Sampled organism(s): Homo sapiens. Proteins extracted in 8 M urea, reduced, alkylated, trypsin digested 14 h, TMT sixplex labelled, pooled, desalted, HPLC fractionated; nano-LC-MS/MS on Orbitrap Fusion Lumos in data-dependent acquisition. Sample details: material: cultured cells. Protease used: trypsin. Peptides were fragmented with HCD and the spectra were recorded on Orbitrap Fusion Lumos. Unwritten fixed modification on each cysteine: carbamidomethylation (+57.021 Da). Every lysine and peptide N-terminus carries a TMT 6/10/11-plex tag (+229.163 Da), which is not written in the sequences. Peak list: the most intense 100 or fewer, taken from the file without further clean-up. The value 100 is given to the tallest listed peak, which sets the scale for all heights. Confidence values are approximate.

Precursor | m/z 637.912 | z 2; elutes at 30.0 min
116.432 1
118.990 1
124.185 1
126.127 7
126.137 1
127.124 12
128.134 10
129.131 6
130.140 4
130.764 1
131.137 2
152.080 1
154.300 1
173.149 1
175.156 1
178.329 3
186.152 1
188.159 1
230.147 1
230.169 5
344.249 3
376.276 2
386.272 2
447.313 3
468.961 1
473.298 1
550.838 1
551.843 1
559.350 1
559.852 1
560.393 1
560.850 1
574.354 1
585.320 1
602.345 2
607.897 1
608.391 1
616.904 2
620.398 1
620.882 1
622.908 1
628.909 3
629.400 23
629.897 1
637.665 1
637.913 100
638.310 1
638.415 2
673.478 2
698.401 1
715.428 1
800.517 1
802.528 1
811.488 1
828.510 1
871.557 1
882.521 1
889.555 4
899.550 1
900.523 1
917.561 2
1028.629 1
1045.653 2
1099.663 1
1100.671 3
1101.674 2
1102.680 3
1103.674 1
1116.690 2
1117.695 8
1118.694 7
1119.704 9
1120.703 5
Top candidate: RSELIAK
Est. probability: 99%
Calculated mass: 1273.8124 Da | Bonds covered: 6 of 6 | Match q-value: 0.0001 | Measured neutral mass: 1273.809 Da
Assignments:
| m/z | ion |
|---|---|
| 126.127 | reporter ion |
| 127.124 | reporter ion |
| 128.134 | reporter ion |
| 129.131 | reporter ion |
| 130.140 | reporter ion |
| 131.137 | reporter ion |
| 230.169 | whole tag |
| 376.276 | y1 |
| 386.272 | b1 |
| 447.313 | y2 |
| 473.298 | b2 |
| 560.393 | y3 |
| 574.354 | a3 |
| 585.320 | b3-17 |
| 602.345 | b3 |
| 628.909 | precursor-18^2 |
| 629.400 | precursor-17^2 |
| 629.897 | precursor-17^2 iso1 |
| 637.913 | precursor^2 |
| 638.415 | precursor^2 iso1 |
| 673.478 | y4 |
| 698.401 | b4-17 |
| 715.428 | b4 |
| 800.517 | a5 |
| 802.528 | y5 |
| 811.488 | b5-17 |
| 828.510 | b5 |
| 871.557 | a6 |
| 882.521 | b6-17 |
| 889.555 | y6 |
| 899.550 | b6 |